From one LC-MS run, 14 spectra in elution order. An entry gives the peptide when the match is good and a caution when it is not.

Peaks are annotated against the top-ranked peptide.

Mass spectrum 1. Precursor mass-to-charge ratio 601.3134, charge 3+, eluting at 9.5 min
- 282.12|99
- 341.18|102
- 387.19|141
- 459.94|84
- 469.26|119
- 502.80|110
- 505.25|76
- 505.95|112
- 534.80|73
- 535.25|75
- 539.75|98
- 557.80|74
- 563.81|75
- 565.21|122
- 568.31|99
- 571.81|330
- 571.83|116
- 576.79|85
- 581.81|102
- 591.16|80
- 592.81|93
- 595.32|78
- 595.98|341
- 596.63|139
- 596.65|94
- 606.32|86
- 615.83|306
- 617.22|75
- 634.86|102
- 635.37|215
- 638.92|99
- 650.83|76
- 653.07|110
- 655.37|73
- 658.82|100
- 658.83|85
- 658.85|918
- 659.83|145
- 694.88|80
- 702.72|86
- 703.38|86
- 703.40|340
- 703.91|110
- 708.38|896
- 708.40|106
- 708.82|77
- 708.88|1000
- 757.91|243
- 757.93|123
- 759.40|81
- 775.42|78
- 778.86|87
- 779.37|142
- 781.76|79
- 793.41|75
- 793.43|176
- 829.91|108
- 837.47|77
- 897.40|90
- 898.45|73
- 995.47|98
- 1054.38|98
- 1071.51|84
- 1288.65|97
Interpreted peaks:
341.18	int(PDK)
387.19	b4
571.81	y10 2+
595.32	prec-H2O 3+
606.32	y11-H2O 2+
658.85	y12 2+
708.38	y13 2+
708.88	y13 2+ isotope
757.91	y14 2+
793.43	y15 2+
Ranking: {"ESAVVSSPDKDRGEVVK": "90%"}
Elemental formula: C75H128N22O29

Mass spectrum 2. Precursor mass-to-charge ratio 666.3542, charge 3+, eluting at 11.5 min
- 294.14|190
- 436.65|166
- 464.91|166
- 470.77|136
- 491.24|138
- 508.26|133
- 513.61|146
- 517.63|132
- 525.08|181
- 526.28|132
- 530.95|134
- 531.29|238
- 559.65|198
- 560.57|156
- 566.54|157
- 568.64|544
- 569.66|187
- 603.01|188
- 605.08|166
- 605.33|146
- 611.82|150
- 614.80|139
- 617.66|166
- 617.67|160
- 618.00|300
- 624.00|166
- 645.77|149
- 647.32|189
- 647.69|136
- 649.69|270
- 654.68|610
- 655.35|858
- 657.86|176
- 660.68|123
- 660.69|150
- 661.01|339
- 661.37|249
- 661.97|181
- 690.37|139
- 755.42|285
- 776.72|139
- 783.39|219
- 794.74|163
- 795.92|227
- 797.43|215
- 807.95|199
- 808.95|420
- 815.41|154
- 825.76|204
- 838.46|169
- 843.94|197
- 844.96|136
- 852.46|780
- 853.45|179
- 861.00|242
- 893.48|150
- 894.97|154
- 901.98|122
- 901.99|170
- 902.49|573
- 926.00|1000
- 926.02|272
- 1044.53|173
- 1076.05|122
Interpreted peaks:
294.14	y2
660.68	prec-NH3 3+
795.92	b14 2+
808.95	y14 2+
843.94	b15-NH3 2+
852.46	b15 2+
893.48	y15-NH3 2+
901.99	y15 2+
926.00	b16 2+
Ranking: {"GHWVKKGEQQNRAALFQ": "90%"}
Elemental formula: C89H137N29O24

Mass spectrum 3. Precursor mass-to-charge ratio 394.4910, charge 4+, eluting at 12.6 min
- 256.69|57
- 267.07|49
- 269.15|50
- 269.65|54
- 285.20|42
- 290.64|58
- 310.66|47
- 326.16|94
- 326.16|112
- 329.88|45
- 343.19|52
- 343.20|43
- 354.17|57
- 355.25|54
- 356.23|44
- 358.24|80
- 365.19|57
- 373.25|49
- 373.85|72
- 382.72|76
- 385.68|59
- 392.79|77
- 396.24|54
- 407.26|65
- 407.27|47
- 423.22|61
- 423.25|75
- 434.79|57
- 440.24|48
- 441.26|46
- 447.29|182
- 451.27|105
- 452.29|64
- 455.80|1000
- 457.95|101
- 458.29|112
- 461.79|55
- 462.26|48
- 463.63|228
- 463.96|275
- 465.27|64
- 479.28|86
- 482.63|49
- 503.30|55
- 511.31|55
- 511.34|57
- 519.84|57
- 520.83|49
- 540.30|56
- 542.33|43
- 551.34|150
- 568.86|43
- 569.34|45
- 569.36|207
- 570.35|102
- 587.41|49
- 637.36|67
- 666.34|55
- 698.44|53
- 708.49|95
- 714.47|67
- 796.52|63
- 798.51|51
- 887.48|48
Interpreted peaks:
269.15	b4 2+
326.16	b2-NH3
343.19	b2
356.23	y3-NH3
373.25	y3
407.27	y7 2+
440.24	b3
447.29	y8-NH3 2+
455.80	y8 2+
463.63	y12 3+
463.96	y12 3+ isotope
479.28	int(RPPQ)
511.31	y9-NH3 2+
519.84	y9 2+
569.36	y5-NH3
714.47	y6
796.52	y7-NH3
Ranking: {"WRPPQPVKGRVVR": "99%"}
Elemental formula: C72H119N25O15

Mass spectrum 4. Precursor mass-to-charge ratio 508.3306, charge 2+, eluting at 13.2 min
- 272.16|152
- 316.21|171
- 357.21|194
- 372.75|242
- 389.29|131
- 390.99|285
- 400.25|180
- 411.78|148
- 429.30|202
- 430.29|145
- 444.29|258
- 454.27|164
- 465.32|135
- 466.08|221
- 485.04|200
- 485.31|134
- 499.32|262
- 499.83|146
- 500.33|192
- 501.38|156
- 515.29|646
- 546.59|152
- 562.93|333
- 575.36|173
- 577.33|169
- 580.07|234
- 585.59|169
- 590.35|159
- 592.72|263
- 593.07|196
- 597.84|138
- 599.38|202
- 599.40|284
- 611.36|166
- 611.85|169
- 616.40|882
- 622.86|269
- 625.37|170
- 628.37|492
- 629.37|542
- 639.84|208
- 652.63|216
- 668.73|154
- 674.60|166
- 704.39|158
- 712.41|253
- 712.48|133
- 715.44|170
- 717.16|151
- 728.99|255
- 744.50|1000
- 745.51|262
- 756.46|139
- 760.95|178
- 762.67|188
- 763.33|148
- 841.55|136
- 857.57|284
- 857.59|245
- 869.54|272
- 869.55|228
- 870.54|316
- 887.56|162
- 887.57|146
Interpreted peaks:
272.16	b3
357.21	int(LKD)
372.75	y6 2+
400.25	b4
429.30	y7 2+
485.31	int(KDLK)
499.32	prec-H2O 2+
501.38	y4
515.29	b5
599.38	y5-NH3
616.40	y5
628.37	b6
744.50	y6
756.46	b7
841.55	a8
857.57	y7
869.54	b8
Ranking: {"SALKDLKIK": "99%"}
Elemental formula: C46H86N12O13

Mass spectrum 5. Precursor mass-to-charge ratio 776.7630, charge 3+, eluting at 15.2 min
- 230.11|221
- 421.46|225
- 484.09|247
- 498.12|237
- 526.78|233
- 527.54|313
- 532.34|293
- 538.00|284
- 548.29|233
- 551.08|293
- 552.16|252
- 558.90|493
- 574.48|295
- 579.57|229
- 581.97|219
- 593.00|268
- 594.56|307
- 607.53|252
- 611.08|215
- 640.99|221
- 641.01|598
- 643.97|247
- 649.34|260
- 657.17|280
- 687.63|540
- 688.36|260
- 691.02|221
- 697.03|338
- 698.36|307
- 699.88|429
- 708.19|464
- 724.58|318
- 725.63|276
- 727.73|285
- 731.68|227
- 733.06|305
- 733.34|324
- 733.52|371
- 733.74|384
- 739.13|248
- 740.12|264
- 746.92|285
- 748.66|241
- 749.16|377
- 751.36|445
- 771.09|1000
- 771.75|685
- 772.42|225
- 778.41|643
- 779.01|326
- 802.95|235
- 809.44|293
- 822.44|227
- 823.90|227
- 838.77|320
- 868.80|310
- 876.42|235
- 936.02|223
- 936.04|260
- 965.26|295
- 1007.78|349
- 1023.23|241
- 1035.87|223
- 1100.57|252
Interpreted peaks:
532.34	y9 2+
771.09	prec-NH3 3+
802.95	y13 2+
822.44	b13 2+
936.02	y15 2+
Ranking: {"KTEVHESYYKHLKPLQSKL": "60%", "another sequence or form": "40%"}

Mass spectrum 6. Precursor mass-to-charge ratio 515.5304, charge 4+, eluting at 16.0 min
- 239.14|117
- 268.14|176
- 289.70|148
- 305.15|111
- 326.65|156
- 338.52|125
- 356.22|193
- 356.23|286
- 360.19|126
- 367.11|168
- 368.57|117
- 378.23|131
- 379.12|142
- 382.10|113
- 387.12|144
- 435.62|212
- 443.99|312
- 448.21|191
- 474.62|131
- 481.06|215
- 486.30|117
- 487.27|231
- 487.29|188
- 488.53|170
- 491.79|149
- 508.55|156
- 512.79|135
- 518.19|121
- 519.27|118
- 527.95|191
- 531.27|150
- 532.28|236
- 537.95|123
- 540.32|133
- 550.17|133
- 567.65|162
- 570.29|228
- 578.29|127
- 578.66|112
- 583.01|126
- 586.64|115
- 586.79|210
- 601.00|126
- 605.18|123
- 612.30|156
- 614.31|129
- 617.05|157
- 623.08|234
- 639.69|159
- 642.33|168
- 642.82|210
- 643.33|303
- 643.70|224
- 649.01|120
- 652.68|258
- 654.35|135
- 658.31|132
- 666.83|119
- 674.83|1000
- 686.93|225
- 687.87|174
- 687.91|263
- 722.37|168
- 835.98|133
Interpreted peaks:
356.23	y6 2+
486.30	y4
491.79	y8 2+
540.32	y9 2+
649.01	y16 3+
674.83	b11 2+
722.37	y12-NH3 2+
Ranking: {"NVRQTSM[Oxidation]FPRDPKRLTP": "90%"}
Elemental formula: C88H147N29O26S

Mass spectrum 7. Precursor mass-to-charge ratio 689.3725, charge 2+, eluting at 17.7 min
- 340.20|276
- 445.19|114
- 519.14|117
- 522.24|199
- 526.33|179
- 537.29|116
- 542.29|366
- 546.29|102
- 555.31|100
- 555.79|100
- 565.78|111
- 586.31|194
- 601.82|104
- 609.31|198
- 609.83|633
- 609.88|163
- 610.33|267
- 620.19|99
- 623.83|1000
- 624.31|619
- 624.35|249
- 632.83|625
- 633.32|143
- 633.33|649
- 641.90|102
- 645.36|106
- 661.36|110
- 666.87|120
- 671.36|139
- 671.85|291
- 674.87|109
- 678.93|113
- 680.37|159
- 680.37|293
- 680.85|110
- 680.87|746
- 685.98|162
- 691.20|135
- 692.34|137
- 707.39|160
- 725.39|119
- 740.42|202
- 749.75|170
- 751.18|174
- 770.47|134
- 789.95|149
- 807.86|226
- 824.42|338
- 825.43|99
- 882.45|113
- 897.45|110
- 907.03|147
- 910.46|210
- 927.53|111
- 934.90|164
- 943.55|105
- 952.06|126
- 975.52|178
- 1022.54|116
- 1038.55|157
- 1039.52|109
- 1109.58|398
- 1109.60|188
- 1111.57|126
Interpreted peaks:
340.20	y3
522.24	b4
546.29	b10-H2O 2+
623.83	b11 2+
680.37	prec-H2O 2+
680.85	prec-NH3 2+
882.45	a8
910.46	b8
1038.55	b9
1109.58	b10
Ranking: {"MSRFSTLSKAHL": "90%"}
Elemental formula: C60H100N18O17S

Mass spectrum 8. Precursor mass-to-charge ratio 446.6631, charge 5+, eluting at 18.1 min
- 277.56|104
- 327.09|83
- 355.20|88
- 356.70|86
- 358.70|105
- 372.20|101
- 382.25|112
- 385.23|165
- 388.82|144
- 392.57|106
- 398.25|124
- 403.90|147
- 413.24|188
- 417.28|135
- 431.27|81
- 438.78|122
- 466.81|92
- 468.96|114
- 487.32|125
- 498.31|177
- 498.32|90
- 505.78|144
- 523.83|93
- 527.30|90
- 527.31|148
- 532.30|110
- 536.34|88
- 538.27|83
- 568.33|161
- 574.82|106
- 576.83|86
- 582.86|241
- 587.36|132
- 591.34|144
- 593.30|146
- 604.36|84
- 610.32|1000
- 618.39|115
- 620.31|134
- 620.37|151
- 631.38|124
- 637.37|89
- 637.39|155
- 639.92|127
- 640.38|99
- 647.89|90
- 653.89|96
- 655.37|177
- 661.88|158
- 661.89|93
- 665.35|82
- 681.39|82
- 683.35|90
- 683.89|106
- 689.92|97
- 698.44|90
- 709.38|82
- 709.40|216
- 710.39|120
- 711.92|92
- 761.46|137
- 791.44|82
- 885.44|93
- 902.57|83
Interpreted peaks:
355.20	y6 2+
431.27	b7 2+
536.34	b9-NH3 2+
593.30	y5-NH3
610.32	y5
618.39	b10 2+
709.38	y6
791.44	y7-NH3
Ranking: {"VLKHRINVKFDAVVGYKDK": "60%", "another sequence or form": "40%"}

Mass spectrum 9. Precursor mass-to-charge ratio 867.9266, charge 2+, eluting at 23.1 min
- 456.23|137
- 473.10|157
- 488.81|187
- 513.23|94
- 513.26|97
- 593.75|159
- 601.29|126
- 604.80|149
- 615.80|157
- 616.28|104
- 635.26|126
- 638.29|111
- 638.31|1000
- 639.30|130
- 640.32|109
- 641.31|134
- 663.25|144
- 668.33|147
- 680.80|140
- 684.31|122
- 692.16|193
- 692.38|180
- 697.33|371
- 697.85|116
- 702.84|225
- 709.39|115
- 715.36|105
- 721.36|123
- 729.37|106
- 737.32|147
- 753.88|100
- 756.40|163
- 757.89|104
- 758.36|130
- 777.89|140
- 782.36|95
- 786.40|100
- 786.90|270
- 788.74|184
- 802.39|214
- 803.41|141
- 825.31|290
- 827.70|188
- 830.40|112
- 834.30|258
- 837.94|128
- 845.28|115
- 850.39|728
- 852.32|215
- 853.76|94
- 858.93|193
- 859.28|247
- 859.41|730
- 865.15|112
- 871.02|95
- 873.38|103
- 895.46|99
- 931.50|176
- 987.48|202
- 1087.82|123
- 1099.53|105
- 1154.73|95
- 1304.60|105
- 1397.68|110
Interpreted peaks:
456.23	b4
513.26	b5
638.31	y4
640.32	y10 2+
697.33	y11 2+
753.88	y12 2+
850.39	y6
858.93	prec-H2O 2+
859.41	prec-NH3 2+
1397.68	b12
Ranking: {"MPINGPFKPDHYRY": "99%"}
Elemental formula: C81H115N21O20S

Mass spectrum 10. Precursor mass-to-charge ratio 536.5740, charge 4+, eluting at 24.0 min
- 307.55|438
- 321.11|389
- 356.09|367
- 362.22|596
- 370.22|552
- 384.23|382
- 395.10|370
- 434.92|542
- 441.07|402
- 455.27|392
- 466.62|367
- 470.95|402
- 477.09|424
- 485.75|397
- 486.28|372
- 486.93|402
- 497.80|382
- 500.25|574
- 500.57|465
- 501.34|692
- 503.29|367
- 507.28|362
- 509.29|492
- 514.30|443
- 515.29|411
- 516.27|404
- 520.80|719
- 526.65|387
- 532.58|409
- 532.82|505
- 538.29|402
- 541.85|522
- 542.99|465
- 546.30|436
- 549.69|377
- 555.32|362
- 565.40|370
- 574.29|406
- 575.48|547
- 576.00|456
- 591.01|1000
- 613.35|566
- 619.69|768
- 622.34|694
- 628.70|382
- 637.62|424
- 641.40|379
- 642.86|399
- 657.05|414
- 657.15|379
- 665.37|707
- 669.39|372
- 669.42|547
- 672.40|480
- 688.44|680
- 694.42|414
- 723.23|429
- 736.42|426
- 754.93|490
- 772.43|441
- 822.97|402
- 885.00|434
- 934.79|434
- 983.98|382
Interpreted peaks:
486.28	b13 3+
501.34	y4
507.28	b9 2+
515.29	b14 3+
591.01	b16 3+
628.70	b17 3+
641.40	b6
669.42	y6-H2O
694.42	y12 2+
772.43	b14 2+
Ranking: {"SGRLVKDKEALMKSVQLLK": "50%", "another sequence or form": "50%"}

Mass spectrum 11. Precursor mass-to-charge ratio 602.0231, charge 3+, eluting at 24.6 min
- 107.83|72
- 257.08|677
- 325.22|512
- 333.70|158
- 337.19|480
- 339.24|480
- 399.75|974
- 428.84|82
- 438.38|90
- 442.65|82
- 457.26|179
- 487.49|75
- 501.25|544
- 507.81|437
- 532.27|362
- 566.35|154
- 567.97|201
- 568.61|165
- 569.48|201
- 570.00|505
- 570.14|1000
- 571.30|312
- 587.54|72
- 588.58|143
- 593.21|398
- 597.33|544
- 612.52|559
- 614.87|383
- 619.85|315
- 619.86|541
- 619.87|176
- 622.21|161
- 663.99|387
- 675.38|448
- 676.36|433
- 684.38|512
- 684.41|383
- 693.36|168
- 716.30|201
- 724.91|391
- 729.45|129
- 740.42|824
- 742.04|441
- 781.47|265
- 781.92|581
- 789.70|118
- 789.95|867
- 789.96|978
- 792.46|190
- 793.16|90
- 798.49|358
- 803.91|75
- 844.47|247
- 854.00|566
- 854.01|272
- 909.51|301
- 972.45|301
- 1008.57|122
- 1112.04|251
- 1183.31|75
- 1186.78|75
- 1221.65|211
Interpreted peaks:
325.22	b3
399.75	y7 2+
457.26	y8 2+
619.85	y11 2+
740.42	y13 2+
781.47	y7-NH3
789.96	y14 2+
792.46	b7
798.49	y7
854.00	y15 2+
1221.65	y11-NH3
Ranking: {"PKVIQPEVDTPLGRVR": "90%"}
Elemental formula: C80H138N24O23

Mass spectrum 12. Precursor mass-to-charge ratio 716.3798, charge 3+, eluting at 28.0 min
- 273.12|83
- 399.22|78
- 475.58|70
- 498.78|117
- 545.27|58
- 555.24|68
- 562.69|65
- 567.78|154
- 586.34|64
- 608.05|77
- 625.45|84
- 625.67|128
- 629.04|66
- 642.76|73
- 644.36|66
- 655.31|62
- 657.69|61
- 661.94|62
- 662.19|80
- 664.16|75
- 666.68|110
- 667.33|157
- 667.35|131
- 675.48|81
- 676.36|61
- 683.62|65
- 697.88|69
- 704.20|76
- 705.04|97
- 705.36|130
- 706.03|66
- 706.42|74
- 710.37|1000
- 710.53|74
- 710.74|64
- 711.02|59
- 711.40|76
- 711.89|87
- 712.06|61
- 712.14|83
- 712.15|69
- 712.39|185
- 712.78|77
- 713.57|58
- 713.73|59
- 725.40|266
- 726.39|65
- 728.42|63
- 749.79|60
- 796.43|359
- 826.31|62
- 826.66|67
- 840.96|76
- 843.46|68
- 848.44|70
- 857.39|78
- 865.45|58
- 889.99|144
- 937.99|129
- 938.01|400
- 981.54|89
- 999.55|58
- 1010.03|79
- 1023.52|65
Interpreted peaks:
273.12	b3
498.78	y10 2+
567.78	b10-NH3 2+
625.67	y17 3+
667.35	b12-H2O 2+
676.36	b12 2+
710.37	prec-H2O 3+
725.40	y7
796.43	y8
840.96	y15 2+
848.44	b16-H2O 2+
938.01	y17 2+
981.54	y18 2+
1010.03	y19 2+
1023.52	b9
Ranking: {"QGSPPLKEWQSLAGPHSSKL": "90%"}
Elemental formula: C96H151N27O29

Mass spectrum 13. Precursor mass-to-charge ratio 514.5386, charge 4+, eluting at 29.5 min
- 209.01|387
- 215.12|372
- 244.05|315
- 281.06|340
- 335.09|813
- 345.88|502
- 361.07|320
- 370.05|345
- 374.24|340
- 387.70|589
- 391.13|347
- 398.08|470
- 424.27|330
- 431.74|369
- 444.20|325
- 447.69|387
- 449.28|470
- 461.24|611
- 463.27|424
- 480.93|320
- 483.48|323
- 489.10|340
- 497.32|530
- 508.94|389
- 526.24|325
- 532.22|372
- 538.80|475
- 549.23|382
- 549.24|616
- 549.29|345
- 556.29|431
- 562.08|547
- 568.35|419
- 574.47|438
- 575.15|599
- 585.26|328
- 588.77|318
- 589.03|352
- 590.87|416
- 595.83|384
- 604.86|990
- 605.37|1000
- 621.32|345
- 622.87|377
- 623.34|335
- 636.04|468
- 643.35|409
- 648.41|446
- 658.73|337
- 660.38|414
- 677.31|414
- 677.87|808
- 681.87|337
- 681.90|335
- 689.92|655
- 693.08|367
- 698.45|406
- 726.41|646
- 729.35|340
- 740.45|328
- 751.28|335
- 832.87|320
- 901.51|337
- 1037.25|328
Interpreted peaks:
497.32	b5
532.22	y4-NH3
549.24	y4
568.35	b6
604.86	b12 2+
636.04	b18 3+
643.35	y11-NH3 2+
677.31	y5
689.92	b14 2+
Ranking: {"GLRLGANALRVSLGQQRDM": "90%"}
Elemental formula: C85H151N31O26S

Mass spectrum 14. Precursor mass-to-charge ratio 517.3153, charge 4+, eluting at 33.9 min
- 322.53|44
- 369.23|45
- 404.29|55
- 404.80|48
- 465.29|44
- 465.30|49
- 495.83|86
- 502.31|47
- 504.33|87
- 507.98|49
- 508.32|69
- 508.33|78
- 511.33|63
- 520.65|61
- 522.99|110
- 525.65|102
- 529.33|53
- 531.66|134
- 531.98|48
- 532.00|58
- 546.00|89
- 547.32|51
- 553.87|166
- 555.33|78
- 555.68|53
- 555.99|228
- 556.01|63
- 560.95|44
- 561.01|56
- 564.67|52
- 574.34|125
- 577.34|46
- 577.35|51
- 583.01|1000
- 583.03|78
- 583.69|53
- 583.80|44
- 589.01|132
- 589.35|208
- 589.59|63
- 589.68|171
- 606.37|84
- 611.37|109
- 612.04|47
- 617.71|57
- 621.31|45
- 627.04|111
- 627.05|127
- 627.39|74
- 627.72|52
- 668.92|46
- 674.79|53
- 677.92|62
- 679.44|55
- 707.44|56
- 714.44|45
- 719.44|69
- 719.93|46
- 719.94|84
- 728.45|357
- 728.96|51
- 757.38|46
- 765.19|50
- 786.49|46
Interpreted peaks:
504.33	b9 2+
531.66	b14 3+
553.87	b10 2+
555.33	b15 3+
589.01	b16 3+
627.39	b11 2+
668.92	b12-H2O 2+
677.92	b12 2+
719.44	b13-H2O 2+
719.93	b13-NH3 2+
719.94	b13-H2O 2+ isotope
728.45	b13 2+
Ranking: {"RARKLPIATVFTTHATLLG": "90%"}
Elemental formula: C94H160N28O24

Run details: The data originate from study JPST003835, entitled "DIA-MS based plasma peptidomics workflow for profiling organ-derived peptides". The specimen is from Mus musculus. Sample conditions: material: liver; extract: endogenous peptide extract. The samples were not digested with a protease. Instrument = timsTOF HT.